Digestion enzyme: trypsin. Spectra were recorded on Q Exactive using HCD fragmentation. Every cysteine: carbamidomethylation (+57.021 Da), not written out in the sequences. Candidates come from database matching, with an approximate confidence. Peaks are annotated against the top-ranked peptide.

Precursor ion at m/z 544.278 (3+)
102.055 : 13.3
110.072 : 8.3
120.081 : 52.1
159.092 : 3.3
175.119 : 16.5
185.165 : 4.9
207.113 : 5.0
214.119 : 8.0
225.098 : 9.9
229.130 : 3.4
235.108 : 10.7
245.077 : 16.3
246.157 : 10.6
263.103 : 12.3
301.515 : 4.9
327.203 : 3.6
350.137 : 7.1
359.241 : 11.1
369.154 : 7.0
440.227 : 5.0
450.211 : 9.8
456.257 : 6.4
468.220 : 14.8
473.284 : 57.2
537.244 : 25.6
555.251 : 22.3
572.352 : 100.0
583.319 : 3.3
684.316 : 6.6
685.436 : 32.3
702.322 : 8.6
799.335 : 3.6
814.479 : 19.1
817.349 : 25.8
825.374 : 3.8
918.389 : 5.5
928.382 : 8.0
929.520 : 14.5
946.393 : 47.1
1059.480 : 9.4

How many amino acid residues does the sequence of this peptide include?
15 residues.

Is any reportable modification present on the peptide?
Negative.

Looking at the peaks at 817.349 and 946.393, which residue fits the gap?
The residue mass of glutamate (E) is 129.043, which matches the gap of 129.044.

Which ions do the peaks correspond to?
175.12 = y1, 246.16 = y2, 359.24 = y3, 473.28 = y4, 572.35 = y5, 685.44 = y6, 814.48 = y7, 225.10 = b2, 369.15 = b4, 468.22 = b5, 555.25 = b6, 702.32 = b7, 817.35 = b8, 946.39 = b9, 1059.48 = b10, 229.13 = y2-NH3, 456.26 = y4-NH3, 450.21 = b5-H2O, 537.24 = b6-H2O, 684.32 = b7-H2O, 799.34 = b8-H2O, 928.38 = b9-H2O, 440.23 = a5, 207.11 = int(SF-CO), 214.12 = int(VN), 235.11 = int(SF), 245.08 = int(DE), 263.10 = int(FD), 327.20 = int(IVN), 350.14 = int(SFD), 102.06 = Imm-E, 110.07 = Imm-H, 120.08 = Imm-F

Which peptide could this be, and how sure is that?
HSGSVSFDEIVNIAR
Assignment confidence: very high, 99%

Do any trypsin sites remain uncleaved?
None were missed.

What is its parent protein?
Large ribosomal subunit protein uL11 (RPL12, E1BTG1, Gallus gallus), residues 100 to 114.